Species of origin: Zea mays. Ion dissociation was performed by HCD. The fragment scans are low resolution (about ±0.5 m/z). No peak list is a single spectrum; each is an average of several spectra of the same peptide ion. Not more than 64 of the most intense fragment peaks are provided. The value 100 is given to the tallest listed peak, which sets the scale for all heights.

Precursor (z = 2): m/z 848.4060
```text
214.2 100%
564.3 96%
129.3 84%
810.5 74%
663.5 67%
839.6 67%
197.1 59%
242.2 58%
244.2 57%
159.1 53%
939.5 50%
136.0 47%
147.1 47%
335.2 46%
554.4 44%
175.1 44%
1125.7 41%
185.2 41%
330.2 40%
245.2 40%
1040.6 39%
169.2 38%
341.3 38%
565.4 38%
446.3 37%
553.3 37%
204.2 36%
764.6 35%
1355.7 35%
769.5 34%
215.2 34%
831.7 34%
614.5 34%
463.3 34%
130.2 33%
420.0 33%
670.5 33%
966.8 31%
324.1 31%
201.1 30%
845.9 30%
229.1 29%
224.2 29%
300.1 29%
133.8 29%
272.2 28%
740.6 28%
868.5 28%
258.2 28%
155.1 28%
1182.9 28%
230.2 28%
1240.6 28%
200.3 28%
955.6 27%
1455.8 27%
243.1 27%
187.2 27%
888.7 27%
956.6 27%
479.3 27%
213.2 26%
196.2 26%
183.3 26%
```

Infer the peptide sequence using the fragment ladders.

Charge 2+ and m/z 848.4060 put the neutral mass of the precursor at 1694.797 Da.

For the y series, read from the C-terminus and start from water plus a proton (19.018):
y1 147.1: +128.1 = K/Q
y2 204.2: +57.1 = G
y3 335.2: +131.0 = M
y4 463.3: +128.1 = K/Q
y5 564.3: +101.0 = T
y6 663.5: +99.2 = V
y7 810.5: +147.0 = F
y8 939.5: +129.0 = E
y9 1125.7: +186.2 = W
y10 1240.6: +114.9 = D
y11 1355.7: +115.1 = D
Remaining mass between the last y ion and MH+: 340.1 = a gap, left open

Series: b; read from: N-terminus; start: a proton (1.007):
b2 242.2: +241.2 = a gap that may be K/Q + L/I (this step gives no order)
b3 341.3: +99.1 = V

So far the sequence reads [241.2 Da]VDDWEFVT(K/Q)MG(K/Q), with masses in place of the unread parts.

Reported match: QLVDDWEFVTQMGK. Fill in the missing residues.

241.2 = QL (calculated 241.143)
Peptide mass: 1694.797 Da (calculated).

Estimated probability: 99%
Fragment annotation:
| m/z | ion |
|---|---|
| 147.1 | y1 |
| 159.1 | W immonium |
| 187.2 | y2-NH3 |
| 204.2 | y2 |
| 214.2 | a2 |
| 224.2 | b2-H2O |
| 242.2 | b2 |
| 335.2 | y3 |
| 341.3 | b3 |
| 463.3 | y4 |
| 553.3 | b5-H2O |
| 564.3 | y5 |
| 565.4 | y5 isotope |
| 663.5 | y6 |
| 810.5 | y7 |
| 839.6 | parent-H2O++ |
| 868.5 | b7-H2O |
| 939.5 | y8 |
| 1125.7 | y9 |
| 1240.6 | y10 |
| 1355.7 | y11 |